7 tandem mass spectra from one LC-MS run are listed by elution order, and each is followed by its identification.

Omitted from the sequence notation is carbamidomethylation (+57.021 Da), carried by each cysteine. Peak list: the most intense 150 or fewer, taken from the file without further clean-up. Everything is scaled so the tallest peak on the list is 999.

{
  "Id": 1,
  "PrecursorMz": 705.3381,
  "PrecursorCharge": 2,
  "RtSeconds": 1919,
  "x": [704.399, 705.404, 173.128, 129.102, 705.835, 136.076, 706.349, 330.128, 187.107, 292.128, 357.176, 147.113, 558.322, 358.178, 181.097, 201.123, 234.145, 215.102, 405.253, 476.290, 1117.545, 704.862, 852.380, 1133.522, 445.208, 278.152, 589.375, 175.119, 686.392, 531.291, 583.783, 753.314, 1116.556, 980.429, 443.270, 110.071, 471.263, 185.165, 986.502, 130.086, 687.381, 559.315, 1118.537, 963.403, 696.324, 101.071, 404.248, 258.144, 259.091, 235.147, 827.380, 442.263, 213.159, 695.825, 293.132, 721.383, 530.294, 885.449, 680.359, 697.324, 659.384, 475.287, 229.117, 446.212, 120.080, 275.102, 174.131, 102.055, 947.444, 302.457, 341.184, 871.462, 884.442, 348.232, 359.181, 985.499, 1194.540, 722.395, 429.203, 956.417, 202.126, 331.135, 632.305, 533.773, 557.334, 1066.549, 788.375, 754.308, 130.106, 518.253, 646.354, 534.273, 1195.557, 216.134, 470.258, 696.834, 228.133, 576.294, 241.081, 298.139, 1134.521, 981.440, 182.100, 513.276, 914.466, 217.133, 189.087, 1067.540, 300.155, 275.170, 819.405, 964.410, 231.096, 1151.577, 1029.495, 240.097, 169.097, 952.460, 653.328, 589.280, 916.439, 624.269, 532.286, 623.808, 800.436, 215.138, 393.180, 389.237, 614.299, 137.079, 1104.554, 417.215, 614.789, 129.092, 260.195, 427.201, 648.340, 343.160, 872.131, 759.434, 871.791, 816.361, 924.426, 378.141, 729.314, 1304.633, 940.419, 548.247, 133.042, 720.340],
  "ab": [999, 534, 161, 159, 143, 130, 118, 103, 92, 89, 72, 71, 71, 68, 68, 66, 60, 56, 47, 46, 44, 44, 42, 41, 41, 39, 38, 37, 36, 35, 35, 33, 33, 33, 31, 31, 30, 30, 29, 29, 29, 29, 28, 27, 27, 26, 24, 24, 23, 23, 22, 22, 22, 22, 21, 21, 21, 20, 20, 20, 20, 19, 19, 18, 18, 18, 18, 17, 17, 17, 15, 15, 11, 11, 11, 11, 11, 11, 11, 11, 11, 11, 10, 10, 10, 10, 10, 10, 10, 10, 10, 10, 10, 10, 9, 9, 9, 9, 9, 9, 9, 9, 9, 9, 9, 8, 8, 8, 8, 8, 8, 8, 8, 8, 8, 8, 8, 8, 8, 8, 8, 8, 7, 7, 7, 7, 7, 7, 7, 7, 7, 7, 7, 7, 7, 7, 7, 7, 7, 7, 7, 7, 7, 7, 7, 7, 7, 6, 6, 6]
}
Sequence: YQMTYYPDKAK selected as M+2 (prob. 99%)
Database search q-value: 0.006
Peak labels:
y1+	147.113
y5+	558.322
y6+	721.383
y7+	884.442
y8+	985.499
y9+	1116.556
b2+	292.128
y1-H2O+	129.102
y1-NH3+	130.086
y2-NH3+	201.123
b2-NH3+	275.102
precursor-NH3++	695.825
imm. Q	101.071
imm. Y	136.076
y1-H2O+ iso1	130.106
imm. Y iso1	137.079
y2-NH3+ iso1	202.126
b2+ iso1	293.132
precursor-NH3++ iso1	696.324
y7+ iso1	885.449
y8+ iso1	986.502

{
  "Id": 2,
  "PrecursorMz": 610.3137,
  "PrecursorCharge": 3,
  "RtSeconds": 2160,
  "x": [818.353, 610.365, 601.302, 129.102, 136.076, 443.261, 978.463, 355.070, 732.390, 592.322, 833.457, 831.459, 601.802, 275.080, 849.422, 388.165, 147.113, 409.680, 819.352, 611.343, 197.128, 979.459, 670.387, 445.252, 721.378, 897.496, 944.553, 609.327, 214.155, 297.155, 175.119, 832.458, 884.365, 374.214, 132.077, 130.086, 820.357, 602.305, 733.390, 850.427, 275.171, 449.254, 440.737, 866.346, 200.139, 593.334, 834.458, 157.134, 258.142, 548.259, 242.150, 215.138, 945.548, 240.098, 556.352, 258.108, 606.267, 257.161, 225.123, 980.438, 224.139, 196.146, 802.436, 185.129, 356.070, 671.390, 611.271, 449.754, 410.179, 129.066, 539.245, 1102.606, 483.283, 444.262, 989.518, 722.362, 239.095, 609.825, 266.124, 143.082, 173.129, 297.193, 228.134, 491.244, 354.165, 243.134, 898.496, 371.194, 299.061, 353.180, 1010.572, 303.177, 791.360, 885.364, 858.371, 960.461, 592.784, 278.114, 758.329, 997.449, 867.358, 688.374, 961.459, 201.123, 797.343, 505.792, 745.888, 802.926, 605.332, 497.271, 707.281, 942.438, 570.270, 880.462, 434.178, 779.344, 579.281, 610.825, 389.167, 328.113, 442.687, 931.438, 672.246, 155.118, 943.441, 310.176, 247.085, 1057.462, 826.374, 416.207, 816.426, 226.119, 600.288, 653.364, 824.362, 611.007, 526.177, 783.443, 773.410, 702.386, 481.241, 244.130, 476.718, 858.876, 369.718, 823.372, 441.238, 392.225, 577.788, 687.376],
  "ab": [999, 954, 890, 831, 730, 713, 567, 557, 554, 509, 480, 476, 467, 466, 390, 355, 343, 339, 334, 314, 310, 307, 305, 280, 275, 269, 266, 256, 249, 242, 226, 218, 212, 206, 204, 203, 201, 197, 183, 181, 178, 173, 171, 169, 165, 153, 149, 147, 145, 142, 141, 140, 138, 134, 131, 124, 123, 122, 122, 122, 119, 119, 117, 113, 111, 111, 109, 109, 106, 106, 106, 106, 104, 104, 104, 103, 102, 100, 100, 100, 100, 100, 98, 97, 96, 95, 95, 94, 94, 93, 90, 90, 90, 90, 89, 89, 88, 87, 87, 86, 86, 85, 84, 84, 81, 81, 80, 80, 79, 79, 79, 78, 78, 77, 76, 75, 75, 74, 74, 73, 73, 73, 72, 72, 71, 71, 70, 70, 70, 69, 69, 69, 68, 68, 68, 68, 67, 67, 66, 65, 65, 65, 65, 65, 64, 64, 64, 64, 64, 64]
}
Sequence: KLHQYLNLPDDSEQK selected as M+1 (prob. 85%)
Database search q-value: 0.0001
Peak labels:
y1+	147.113
y2+	275.171
y4+	491.244
y5+	606.267
y7+	818.353
y7++	409.680
y8+	931.438
b6+	783.443
b6++	392.225
b7+	897.496
b7++	449.254
b8+	1010.572
b8++	505.792
y1-H2O+	129.102
y1-NH3+	130.086
y2-H2O+	257.161
y2-NH3+	258.142
b7-NH3+	880.462
b7-NH3++	440.737
int. PDD	328.113
int. PDDSEQ	672.246
imm. Y	136.076
y7++ iso1	410.179
b7-NH3++ iso1	441.238
b7++ iso1	449.754
y7+ iso1	819.352
y7+ iso2	820.357
b7+ iso1	898.496

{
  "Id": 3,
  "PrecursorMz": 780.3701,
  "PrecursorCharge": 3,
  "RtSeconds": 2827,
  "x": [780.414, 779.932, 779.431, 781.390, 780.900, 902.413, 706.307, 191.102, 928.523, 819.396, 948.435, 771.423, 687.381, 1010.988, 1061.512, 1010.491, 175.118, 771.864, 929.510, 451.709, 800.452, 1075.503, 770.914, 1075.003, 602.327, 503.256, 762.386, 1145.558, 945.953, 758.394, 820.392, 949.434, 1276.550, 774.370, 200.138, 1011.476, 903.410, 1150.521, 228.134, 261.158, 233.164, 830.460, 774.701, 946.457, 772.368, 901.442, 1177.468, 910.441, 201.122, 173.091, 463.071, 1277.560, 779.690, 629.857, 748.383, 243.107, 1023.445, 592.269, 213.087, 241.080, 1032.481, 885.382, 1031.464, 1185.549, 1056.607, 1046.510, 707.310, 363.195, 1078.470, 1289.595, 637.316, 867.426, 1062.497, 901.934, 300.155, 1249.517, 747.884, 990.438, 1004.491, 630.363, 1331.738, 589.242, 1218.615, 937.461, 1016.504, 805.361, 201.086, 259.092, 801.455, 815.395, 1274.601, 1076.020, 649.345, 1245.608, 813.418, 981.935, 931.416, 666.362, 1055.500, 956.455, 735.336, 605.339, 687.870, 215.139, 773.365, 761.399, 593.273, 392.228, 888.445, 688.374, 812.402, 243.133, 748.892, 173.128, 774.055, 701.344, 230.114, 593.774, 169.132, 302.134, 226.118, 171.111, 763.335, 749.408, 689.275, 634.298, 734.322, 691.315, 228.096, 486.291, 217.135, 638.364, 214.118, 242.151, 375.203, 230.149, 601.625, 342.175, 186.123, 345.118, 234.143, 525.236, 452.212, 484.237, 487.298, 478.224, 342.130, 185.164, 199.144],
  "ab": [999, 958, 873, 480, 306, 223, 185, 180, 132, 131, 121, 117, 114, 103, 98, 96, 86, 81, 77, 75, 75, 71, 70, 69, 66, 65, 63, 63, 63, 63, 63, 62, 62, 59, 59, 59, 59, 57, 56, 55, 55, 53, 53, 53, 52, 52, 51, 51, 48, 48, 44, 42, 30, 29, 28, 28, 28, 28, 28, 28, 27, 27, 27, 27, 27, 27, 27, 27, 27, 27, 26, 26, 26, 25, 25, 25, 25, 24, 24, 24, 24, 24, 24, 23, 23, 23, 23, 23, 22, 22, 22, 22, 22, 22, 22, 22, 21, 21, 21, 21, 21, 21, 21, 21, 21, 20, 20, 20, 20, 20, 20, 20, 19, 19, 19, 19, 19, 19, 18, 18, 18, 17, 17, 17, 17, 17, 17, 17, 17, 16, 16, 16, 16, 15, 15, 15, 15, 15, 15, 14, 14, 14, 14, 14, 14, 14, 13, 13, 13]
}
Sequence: ASSLSEEDKDDVLEINNDSTR selected as M+2 (prob. 90%)
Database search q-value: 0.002
Peak labels:
y1+	175.118
y3+	363.195
y4+	478.224
y5+	592.269
y6+	706.307
y7+	819.396
y8+	948.435
y9+	1061.512
b11+	1177.468
b11++	589.242
b12+	1276.550
b19++	1031.464
y6-NH3+	689.275
y8-NH3+	931.416
b3-H2O+	228.096
precursor+++	779.690
y5+ iso1	593.273
y6+ iso1	707.310
y7+ iso1	820.392
y8+ iso1	949.434
b12+ iso1	1277.560

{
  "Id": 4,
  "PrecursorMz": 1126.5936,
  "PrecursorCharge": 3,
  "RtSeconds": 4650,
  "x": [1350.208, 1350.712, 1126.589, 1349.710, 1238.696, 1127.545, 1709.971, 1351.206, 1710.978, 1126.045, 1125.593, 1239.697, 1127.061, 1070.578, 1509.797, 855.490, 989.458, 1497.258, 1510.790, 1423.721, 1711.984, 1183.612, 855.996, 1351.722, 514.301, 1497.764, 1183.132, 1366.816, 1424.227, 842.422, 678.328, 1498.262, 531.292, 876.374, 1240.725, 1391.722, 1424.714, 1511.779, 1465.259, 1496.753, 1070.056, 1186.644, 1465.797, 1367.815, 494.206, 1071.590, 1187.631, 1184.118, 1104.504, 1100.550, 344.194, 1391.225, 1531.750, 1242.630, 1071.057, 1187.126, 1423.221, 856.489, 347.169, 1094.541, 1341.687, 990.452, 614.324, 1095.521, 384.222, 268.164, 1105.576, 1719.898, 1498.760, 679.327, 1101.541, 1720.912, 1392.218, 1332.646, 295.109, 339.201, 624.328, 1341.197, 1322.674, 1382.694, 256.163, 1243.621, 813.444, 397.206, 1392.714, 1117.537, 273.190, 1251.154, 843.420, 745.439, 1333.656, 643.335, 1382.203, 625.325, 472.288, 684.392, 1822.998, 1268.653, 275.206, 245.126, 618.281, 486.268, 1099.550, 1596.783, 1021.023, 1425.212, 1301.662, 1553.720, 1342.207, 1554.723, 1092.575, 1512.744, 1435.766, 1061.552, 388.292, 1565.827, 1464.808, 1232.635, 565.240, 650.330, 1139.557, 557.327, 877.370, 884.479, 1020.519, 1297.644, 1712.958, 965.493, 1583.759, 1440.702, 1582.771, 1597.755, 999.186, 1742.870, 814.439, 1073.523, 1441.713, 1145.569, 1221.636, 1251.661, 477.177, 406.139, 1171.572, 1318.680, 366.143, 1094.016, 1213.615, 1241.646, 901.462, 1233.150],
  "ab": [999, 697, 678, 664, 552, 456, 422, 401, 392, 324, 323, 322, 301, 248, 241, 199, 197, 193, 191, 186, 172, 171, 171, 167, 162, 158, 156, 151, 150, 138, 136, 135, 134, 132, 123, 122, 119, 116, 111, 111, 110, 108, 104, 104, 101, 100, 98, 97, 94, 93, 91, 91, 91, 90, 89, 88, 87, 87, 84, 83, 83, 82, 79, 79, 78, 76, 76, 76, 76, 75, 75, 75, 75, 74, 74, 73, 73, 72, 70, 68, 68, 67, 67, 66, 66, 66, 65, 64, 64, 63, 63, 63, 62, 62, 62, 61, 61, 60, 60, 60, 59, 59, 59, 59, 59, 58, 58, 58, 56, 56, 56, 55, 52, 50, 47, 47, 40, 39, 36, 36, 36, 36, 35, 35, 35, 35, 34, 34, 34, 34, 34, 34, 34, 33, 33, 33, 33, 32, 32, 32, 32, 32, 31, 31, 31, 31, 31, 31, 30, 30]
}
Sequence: AIAQFM[Oxidation]PTQYQEEIPFVKPAPIDEVEIKK selected as M+2 (prob. 90%)
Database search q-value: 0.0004
Peak labels:
y2+	275.206
y3+	388.292
y6+	745.439
y11+	1238.696
y12+	1366.816
y15+	1709.971
y15++	855.490
y20++	1186.644
y23++	1349.710
y24++	1423.221
y25++	1496.753
b3+	256.163
b4+	384.222
b5+	531.292
b6+	678.328
b13+	1553.720
y21-H2O++	1241.646
y23-NH3++	1341.197
y24-CH4SO++	1391.225
b6-CH4SO+	614.324
a6+	650.330
int. PFV	344.194
int. AQF	347.169
int. APID	397.206
int. PFVK	472.288
int. AQFM[Oxidation]	494.206
int. PTQYQ	618.281
b6+ iso1	679.327
y15++ iso1	855.996
y11+ iso1	1239.697
y23-NH3++ iso1	1341.687
y23++ iso1	1350.208
y23++ iso2	1350.712
y23++ iso3	1351.206
y12+ iso1	1367.815
y24-CH4SO++ iso1	1391.722
y24-CH4SO++ iso2	1392.218
y24-CH4SO++ iso3	1392.714
y24++ iso1	1423.721
y24++ iso2	1424.227
y25++ iso1	1497.258
y25++ iso2	1497.764
y25++ iso3	1498.262
b13+ iso1	1554.723
y15+ iso1	1710.978
y15+ iso2	1711.984

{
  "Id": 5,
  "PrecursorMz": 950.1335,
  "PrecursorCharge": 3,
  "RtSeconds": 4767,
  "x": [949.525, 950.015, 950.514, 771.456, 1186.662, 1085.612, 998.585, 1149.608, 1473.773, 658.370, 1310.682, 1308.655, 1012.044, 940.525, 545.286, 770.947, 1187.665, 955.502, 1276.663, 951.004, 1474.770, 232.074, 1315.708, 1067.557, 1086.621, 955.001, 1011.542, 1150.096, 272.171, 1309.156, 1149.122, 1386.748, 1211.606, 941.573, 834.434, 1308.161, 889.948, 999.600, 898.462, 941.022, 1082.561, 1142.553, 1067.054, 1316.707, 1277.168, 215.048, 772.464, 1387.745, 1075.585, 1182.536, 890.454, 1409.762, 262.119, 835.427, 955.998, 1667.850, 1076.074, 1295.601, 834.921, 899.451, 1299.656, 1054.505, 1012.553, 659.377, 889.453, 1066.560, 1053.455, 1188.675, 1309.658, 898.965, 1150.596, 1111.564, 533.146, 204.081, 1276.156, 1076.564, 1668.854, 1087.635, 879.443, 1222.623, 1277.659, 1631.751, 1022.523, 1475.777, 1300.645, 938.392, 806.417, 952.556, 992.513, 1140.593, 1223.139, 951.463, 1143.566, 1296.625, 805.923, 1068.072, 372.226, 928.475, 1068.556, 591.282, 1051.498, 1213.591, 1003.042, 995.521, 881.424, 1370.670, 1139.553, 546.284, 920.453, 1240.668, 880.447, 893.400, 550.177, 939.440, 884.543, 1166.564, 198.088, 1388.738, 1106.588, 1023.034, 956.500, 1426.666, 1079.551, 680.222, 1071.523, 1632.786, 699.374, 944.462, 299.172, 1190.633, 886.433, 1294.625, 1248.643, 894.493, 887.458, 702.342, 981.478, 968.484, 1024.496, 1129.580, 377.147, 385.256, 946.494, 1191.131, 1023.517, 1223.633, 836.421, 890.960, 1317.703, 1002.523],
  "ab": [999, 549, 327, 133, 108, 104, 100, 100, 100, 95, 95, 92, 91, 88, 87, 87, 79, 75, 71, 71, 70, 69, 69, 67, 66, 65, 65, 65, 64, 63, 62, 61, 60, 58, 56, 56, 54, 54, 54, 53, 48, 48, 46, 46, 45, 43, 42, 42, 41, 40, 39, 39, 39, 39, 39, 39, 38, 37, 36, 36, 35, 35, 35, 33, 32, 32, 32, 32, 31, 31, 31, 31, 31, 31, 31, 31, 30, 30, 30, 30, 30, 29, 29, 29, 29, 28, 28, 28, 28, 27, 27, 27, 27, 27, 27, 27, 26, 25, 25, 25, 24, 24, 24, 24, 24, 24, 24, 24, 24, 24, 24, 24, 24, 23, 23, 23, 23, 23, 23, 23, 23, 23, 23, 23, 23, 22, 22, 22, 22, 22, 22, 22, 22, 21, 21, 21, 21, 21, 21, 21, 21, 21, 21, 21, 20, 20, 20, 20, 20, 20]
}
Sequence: ACGNM[Oxidation]FQLLQGHSAETSGGLLICLPR selected as M+2 (prob. 99%)
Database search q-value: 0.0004
Peak labels:
y2+	272.171
y3+	385.256
y4+	545.286
y5+	658.370
y6+	771.456
y7+	884.543
y8+	941.573
y9+	998.585
y10+	1085.612
y11+	1186.662
y12+	1315.708
y13+	1386.748
y14+	1473.773
y15++	805.923
y16+	1667.850
y16++	834.434
y17++	898.462
y18++	955.001
y19++	1011.542
y20++	1075.585
y21++	1149.122
y22++	1222.623
y24++	1308.161
b2+	232.074
b5+	550.177
b8+	938.392
y17-H2O++	889.453
y17-NH3++	889.948
y18-NH3++	946.494
y19-H2O++	1002.523
y19-NH3++	1003.042
y20-H2O++	1066.560
y20-NH3++	1067.054
y21-NH3++	1140.593
y22-CH4SO++	1190.633
y24-CH4SO++	1276.156
y24-NH3++	1299.656
b5-NH3+	533.146
b6-NH3+	680.222
b22-H2O++	1142.553
a2+	204.081
int. LQG	299.172
y5+ iso1	659.377
y6+ iso1	772.464
y17-NH3++ iso1	890.454
y17-NH3++ iso2	890.960
y17++ iso1	898.965
y18++ iso1	955.502
y18++ iso2	955.998
y18++ iso3	956.500
y19++ iso1	1012.044
y19++ iso2	1012.553
y20-NH3++ iso1	1067.557
y10+ iso1	1086.621
y11+ iso1	1187.665
y11+ iso2	1188.675
y22-CH4SO++ iso1	1191.131
y24-CH4SO++ iso1	1276.663
y24-CH4SO++ iso2	1277.168
y24-CH4SO++ iso3	1277.659
y24++ iso1	1308.655
y24++ iso2	1309.156
y24++ iso3	1309.658
y12+ iso1	1316.707
y12+ iso2	1317.703
y13+ iso1	1387.745
y13+ iso2	1388.738
y14+ iso1	1474.770
y14+ iso2	1475.777
y16+ iso1	1668.854

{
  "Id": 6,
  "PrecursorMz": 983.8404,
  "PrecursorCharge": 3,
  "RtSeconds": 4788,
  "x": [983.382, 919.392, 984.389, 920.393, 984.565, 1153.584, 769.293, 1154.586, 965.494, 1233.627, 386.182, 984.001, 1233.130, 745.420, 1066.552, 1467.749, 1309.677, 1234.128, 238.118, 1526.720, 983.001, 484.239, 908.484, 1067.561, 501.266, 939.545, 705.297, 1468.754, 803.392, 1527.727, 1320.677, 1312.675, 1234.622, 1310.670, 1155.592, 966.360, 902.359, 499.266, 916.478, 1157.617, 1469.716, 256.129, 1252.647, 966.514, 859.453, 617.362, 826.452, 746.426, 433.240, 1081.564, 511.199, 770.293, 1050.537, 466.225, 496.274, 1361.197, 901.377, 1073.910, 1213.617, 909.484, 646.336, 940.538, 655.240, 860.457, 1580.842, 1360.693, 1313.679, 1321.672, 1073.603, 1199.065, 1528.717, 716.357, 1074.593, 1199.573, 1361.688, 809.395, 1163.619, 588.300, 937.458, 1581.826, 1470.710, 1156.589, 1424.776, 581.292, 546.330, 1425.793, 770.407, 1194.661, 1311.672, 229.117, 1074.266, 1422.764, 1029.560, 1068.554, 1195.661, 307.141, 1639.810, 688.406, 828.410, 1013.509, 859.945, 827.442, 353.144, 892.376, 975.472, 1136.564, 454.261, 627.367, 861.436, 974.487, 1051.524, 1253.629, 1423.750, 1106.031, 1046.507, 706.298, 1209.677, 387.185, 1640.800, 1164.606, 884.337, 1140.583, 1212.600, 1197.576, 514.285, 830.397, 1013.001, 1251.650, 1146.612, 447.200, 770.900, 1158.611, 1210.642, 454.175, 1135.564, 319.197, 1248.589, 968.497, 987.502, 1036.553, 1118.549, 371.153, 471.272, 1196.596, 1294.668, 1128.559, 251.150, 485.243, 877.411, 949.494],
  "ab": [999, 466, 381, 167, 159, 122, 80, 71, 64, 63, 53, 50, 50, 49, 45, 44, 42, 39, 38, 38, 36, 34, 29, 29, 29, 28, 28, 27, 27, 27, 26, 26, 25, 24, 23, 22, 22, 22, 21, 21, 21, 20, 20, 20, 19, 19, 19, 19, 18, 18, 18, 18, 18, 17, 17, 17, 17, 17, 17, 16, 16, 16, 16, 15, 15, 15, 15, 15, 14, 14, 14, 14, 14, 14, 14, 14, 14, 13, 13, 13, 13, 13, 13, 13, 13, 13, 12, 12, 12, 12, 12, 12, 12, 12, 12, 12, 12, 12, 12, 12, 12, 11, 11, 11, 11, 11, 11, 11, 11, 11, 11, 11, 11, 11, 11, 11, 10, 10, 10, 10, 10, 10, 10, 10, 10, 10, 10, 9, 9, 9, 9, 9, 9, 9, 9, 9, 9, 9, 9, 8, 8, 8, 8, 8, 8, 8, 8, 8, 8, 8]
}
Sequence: IDPSAPLDKVCLLGCGVSTGYGAALNTAK selected as M+1 (prob. 99%)
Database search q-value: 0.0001
Peak labels:
y3+	319.197
y4+	433.240
y5+	546.330
y6+	617.362
y7+	688.406
y8+	745.420
y9+	908.484
y10+	965.494
y11+	1066.552
y12+	1153.584
y13+	1252.647
y15+	1469.716
y16+	1526.720
y24++	1233.130
y27++	1360.693
b2+	229.117
b5+	484.239
b6+	581.292
b8+	809.395
b10+	1036.553
b11+	1196.596
b12+	1309.677
b13+	1422.764
b15+	1639.810
y12-H2O+	1135.564
y12-NH3+	1136.564
b5-H2O+	466.225
b12-H2O++	646.336
int. PSA-H2O	238.118
int. PSA	256.129
int. DPSA	371.153
b5+ iso1	485.243
y8+ iso1	746.426
y9+ iso1	909.484
y11+ iso1	1067.561
y12+ iso1	1154.586
y12+ iso2	1155.592
y12+ iso3	1156.589
y24++ iso1	1233.627
y24++ iso2	1234.128
y24++ iso3	1234.622
b12+ iso1	1310.670
b12+ iso2	1311.672
y27++ iso1	1361.197
y27++ iso2	1361.688
y15+ iso1	1470.710
y16+ iso1	1527.727
b15+ iso1	1640.800

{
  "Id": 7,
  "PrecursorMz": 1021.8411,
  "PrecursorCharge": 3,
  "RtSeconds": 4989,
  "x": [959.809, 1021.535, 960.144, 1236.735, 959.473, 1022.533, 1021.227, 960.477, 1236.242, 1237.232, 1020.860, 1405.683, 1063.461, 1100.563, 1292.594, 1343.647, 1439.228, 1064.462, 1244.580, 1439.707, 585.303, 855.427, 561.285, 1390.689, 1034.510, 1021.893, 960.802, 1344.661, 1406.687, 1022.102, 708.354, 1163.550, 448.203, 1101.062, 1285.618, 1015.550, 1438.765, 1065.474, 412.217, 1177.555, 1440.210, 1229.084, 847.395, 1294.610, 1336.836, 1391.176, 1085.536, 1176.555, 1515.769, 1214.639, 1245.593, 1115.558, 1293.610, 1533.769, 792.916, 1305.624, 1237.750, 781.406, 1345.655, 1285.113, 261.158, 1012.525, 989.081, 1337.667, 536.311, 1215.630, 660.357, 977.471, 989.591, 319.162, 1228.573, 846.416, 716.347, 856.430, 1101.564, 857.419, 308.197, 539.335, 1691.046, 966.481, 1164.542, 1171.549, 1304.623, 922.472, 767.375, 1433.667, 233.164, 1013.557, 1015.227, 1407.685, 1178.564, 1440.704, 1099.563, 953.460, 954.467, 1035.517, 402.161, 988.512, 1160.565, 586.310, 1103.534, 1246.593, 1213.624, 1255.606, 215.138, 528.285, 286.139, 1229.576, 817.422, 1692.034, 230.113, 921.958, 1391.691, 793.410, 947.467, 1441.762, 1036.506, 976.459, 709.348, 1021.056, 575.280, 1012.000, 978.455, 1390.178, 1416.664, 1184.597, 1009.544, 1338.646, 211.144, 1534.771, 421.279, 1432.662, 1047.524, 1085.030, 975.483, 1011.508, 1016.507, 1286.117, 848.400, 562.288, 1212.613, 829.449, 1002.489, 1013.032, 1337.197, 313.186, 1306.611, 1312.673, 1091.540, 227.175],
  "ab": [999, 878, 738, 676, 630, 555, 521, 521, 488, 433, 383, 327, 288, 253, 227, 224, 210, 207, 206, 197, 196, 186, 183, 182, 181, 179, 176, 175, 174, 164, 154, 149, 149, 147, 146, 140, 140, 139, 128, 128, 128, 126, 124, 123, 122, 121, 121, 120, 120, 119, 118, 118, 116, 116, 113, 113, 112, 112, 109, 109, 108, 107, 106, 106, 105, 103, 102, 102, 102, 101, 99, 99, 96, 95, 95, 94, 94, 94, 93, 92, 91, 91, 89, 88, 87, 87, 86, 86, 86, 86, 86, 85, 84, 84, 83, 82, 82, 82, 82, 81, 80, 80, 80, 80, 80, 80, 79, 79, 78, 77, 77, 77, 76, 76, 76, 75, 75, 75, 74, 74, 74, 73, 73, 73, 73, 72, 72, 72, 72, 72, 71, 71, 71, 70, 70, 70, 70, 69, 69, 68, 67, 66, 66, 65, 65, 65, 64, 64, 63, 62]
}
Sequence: GQPPIIDGDFPYEVKLEESTWVIEDGK selected as M+2 (prob. 95%)
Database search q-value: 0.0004
Peak labels:
y3+	319.162
y4+	448.203
y5+	561.285
y6+	660.357
y7+	846.416
y8+	947.467
y9+	1034.510
y10+	1163.550
y11+	1292.594
y12+	1405.683
y13+	1533.769
y13++	767.375
y17++	1011.508
y18++	1085.030
y21++	1228.573
y22++	1285.113
y24++	1390.178
y25+++	959.473
y9-H2O+	1016.507
y13-H2O+	1515.769
y17-H2O++	1002.489
y5+ iso1	562.288
y25+++ iso1	959.809
y25+++ iso2	960.144
y25+++ iso3	960.477
y9+ iso1	1035.517
y18++ iso1	1085.536
y21++ iso1	1229.084
y21++ iso2	1229.576
y22++ iso1	1285.618
y22++ iso2	1286.117
y24++ iso1	1390.689
y12+ iso1	1406.687
y12+ iso2	1407.685
y13+ iso1	1534.771

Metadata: The sample was prepared from Nasonia vitripennis. Digestion of the proteins employed trypsin. Spectra were acquired on Q Exactive HF.